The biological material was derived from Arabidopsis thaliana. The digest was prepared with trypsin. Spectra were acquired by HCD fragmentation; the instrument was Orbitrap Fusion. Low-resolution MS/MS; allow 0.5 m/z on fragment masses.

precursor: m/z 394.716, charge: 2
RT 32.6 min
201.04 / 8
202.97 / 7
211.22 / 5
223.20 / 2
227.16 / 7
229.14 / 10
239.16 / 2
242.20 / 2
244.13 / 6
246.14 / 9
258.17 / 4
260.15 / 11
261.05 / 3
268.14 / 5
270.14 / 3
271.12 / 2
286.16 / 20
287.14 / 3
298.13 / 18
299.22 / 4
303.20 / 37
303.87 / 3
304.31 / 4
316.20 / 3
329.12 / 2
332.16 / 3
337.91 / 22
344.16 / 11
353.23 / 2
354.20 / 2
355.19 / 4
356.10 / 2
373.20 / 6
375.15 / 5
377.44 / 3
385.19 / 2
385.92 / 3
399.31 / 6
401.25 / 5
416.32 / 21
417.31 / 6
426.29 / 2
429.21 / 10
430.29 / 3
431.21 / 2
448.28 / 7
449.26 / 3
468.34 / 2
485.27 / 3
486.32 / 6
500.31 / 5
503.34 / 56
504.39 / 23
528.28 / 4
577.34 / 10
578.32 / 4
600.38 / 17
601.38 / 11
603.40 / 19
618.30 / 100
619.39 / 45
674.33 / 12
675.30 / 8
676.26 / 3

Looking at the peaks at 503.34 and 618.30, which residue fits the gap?
A difference of 114.96 is observed; it matches aspartate (D), residue mass 115.03.

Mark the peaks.
229.14 y2-NH3; 246.14 y2; 258.17 a3; 268.14 b3-H2O; 286.16 b3; 303.20 y3; 355.19 b4-H2O; 373.20 b4; 416.32 y4; 417.31 y4 isotope; 468.34 b5-H2O; 485.27 y5-H2O; 503.34 y5; 504.39 y5 isotope; 600.38 y6-H2O; 618.30 y6; 619.39 y6 isotope

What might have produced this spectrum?
GLDSLGAR [0.99]

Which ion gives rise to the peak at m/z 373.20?
You are looking at b4 at m/z 373.20, which corresponds to the first 4 residues (GLDS), charge 1+.

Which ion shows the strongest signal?
What appears at m/z 618.30 is y6, namely the last 6 residues (DSLGAR), charge 1+.

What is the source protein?
Fructose-bisphosphate aldolase 5, cytosolic (FBA5, O65581), residues 122 to 129; it is shared, with other genes numbering 3.

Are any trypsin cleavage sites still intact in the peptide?
Missed sites: 0.